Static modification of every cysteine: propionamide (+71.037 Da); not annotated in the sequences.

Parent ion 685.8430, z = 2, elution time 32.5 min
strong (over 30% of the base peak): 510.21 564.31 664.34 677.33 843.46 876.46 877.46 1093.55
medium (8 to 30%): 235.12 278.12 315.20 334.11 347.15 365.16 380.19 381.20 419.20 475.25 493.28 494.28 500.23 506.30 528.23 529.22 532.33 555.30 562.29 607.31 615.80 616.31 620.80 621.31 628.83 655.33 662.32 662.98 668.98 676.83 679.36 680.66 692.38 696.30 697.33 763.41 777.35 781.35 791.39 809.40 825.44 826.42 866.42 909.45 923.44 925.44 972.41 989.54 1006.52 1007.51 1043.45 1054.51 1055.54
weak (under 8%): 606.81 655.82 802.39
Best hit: [Carbamyl]-PHSYPALSAEQK (highly likely, 85%)
Mods: carbamylation on the N-terminus
Backbone bonds with an ion: 7 of 11
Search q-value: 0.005
From protein: Fructose-bisphosphate aldolase C (ALDOC, P09972)
Observed mass: 1369.671 Da
Ion assignments: 843.46 y8 | 1093.55 y10 | 677.33 p-NH3++ | 510.21 b4-H2O | 365.16 b3 | 1006.52 y9 | 562.29 y5 | 419.20 int(SYPA) | 528.23 b4 | 347.15 b3-H2O | 676.83 p-H2O++ | 278.12 b2 | 696.30 b6 | 826.42 y8-NH3 | 475.25 y4 | 615.80 y11++ | 825.44 y8-H2O | 809.40 b7 | 791.39 b7-H2O | 607.31 y11-NH3++ | 606.81 y11-H2O++

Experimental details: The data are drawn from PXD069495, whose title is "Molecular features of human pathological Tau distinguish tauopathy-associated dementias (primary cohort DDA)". The biological source of the sample is Homo sapiens. Experimental condition: material: cerebral cortex; clinical group: chronic traumatic encephalopathy; extract: sarkosyl-insoluble fraction. Protease used: trypsin. Instrument: timsTOF Pro.